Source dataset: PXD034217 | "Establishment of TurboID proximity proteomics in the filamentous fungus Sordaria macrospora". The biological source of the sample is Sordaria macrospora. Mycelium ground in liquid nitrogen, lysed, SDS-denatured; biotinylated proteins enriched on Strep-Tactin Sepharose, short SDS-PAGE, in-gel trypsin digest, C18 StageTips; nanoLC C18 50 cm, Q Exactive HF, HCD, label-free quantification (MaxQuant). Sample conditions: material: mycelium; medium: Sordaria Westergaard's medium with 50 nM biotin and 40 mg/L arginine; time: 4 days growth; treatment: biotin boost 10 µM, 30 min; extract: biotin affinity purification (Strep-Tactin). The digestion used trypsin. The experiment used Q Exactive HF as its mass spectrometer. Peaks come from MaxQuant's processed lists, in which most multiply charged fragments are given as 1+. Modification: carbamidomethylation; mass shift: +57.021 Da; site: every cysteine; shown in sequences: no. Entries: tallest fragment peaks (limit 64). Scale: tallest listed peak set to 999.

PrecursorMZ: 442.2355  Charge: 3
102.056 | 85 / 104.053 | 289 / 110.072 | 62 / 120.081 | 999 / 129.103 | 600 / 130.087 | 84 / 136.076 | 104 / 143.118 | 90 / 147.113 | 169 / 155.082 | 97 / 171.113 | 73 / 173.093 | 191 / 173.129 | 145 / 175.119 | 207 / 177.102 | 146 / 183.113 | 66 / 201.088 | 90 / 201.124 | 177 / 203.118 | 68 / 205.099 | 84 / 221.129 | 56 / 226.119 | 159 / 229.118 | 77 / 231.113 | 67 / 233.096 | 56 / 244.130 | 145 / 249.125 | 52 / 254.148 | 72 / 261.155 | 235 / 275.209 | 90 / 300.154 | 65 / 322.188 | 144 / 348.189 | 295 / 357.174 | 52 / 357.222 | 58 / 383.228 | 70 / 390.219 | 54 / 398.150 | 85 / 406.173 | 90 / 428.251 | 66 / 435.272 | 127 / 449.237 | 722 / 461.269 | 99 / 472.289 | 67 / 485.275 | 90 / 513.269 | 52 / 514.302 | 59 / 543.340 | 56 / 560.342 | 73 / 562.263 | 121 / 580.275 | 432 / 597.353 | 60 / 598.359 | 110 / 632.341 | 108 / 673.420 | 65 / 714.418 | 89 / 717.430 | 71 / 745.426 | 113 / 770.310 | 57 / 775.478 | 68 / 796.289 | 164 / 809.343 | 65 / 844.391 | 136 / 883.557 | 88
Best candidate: IKDLAGFMTSNK
Assignment confidence: 99%
Mods: none
Chemical formula: C58H97N15O18S
Monoisotopic mass: 1323.6857 Da
Precursor mass error: -0.8 ppm
Matched intensity: 57%
Bonds covered: 6 of 11
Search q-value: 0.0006
From protein: General stress protein FMN-binding split barrel domain-containing protein (SMACR_00802, A0A8S8ZZU6)
Organism: Sordaria macrospora
Neutral mass: 1323.685 Da
Matched peaks: 104.053 (M immonium); 120.081 (F immonium); 129.103 (y(1)-H2O); 130.087 (y(1)-NH3); 147.113 (y(1)); 177.102 (GF-CO internal); 201.124 (DL-CO internal); 205.099 (GF internal); 229.118 (DL internal); 233.096 (MT internal); 244.130 (y(2)-NH3); 261.155 (y(2)); 300.154 (DLA internal); 348.189 (y(3)); 428.251 (KDLA internal); 449.237 (y(4)); 562.263 (y(5)-H2O); 580.275 (y(5)); 598.359 (b(6)); 717.430 (a(7)); 745.426 (b(7))